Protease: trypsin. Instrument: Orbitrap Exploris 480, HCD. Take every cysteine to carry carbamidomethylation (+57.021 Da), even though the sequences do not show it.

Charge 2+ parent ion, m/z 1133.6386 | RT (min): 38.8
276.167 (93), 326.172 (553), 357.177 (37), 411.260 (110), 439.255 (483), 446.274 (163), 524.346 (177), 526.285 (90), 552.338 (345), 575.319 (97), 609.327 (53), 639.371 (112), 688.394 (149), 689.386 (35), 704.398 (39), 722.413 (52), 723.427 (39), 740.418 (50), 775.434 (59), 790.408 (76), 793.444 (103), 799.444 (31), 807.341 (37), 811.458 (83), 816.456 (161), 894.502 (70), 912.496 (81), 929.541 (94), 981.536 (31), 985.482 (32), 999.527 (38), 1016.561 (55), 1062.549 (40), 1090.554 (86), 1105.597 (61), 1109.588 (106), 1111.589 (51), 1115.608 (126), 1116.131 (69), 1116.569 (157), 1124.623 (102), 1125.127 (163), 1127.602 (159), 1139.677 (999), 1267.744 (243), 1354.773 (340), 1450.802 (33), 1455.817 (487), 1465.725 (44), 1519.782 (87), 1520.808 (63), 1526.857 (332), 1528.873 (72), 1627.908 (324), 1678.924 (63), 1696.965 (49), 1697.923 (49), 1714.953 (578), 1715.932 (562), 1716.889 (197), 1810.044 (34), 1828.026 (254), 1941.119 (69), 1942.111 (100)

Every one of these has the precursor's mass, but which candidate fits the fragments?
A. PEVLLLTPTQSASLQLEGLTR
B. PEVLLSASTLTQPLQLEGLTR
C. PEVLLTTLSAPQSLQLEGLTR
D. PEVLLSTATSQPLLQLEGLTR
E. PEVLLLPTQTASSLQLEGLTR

D = PEVLLSTATSQPLLQLEGLTR.

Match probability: 99%
Peak assignments:
  276.17 y2
  326.17 b3
  411.26 a4
  439.26 b4
  446.27 y4
  524.35 a5
  552.34 b5
  575.32 y5
  639.37 b6
  688.39 y6
  722.41 b7-H2O
  740.42 b7
  793.44 b8-H2O
  799.44 y7-NH3
  811.46 b8
  816.46 y7
  894.50 b9-H2O
  912.50 b9
  929.54 y8
  981.54 b10-H2O
  999.53 b10
  1109.59 b11-H2O
  1124.62 precursor-H2O^2
  1125.13 precursor-NH3^2
  1127.60 b11
  1139.68 y10
  1267.74 y11
  1354.77 y12
  1450.80 b14
  1455.82 y13
  1526.86 y14
  1627.91 y15
  1697.92 y16-NH3
  1714.95 y16
  1828.03 y17
  1941.12 y18
  1942.11 y18 iso1